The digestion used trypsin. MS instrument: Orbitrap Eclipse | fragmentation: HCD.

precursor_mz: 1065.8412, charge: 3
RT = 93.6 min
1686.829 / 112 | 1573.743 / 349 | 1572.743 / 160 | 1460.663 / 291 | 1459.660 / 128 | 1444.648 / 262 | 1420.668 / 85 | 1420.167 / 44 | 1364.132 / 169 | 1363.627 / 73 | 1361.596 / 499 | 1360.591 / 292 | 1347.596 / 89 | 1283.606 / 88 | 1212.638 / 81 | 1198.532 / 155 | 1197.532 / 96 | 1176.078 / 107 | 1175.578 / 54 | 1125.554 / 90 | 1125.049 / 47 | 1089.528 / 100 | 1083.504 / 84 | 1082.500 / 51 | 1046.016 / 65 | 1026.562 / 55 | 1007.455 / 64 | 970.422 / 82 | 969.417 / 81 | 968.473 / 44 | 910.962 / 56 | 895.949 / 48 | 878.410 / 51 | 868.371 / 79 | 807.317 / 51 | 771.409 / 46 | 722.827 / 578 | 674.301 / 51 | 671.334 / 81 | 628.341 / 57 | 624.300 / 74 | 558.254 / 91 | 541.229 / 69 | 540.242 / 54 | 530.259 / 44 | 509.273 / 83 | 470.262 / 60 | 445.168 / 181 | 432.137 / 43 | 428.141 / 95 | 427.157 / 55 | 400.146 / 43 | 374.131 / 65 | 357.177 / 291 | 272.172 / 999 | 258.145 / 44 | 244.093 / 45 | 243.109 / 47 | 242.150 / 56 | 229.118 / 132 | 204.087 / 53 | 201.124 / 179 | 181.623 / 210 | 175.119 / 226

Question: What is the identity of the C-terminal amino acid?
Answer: R, that is, arginine.

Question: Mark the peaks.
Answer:
175.119 → y1 +R
272.172 → y2 +P
628.341 → y5 +QLD
1026.562 → y9
1212.638 → y10 +W
1046.016 → y19(2+)
1089.528 → y20(2+) +S
1125.049 → y21(2+) +A
1175.578 → y22(2+) +T
1283.606 → y24(2+) +SE
1363.627 → y25(2+) +C(+57.02)
1420.167 → y26(2+) +L
229.118 → b2 +DL
357.177 → b3 +Q
470.262 → b4 +L
201.124 → a2
243.109 → GGQ internal
1125.554 → y21(2+)+i
1176.078 → y22(2+)+i
1364.132 → y25(2+)+i
1420.668 → y26(2+)+i

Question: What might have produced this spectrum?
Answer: DLQLC(+57.02)SETASGVDVGGQHEWGELVQLDPR 99%